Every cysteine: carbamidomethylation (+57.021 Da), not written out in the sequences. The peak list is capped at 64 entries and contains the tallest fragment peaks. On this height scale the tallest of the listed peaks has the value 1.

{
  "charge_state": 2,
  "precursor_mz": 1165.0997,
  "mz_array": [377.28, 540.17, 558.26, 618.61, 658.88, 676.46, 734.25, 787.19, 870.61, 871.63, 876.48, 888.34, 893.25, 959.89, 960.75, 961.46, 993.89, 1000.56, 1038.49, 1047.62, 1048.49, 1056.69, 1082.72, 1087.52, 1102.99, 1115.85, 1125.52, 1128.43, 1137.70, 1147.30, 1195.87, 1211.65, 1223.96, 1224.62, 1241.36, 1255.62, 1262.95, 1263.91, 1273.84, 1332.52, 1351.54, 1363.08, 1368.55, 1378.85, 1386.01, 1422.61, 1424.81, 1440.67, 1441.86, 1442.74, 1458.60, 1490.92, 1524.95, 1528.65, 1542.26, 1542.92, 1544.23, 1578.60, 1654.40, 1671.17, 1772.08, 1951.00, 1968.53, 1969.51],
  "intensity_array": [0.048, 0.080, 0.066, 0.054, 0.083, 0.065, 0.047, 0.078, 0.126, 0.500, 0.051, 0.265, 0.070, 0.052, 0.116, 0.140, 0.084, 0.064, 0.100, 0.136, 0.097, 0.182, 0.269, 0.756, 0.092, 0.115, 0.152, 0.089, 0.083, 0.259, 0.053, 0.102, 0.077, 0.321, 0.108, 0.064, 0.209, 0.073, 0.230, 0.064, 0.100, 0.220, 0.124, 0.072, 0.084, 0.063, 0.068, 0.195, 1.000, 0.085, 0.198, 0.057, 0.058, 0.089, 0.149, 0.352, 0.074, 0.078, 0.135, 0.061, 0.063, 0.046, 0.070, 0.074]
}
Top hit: (fo)-ADIVMTQTPASVSEPVGGTVTIK (medium)
Observed mass: 2328.185 Da
Interpreted peaks: 540.17 -> b5-H2O, 558.26 -> b5, 618.61 -> y6, 787.19 -> b7, 870.61 -> b8-H2O, 871.63 -> y9, 888.34 -> b8, 1000.56 -> y10, 1038.49 -> b10-H2O, 1056.69 -> b10, 1087.52 -> y11, 1115.85 -> y22^2+, 1125.52 -> b11-H2O, 1224.62 -> b12-H2O, 1255.62 -> y13-H2O, 1273.84 -> y13, 1424.81 -> y15-NH3, 1440.67 -> b14-H2O, 1441.86 -> y15, 1442.74 -> y15 iso1, 1458.60 -> b14, 1524.95 -> y16-H2O, 1542.92 -> y16, 1671.17 -> y17, 1772.08 -> y18, 1951.00 -> b20-H2O

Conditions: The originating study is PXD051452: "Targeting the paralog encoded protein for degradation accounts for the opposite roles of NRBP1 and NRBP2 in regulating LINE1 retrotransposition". Material from Homo sapiens was analysed. The sample: strain: MCF-7; material: cells; extract: immunoprecipitate, in-gel trypsin digest. For digestion, trypsin was used. Fragment m/z values are accurate only to about 0.5.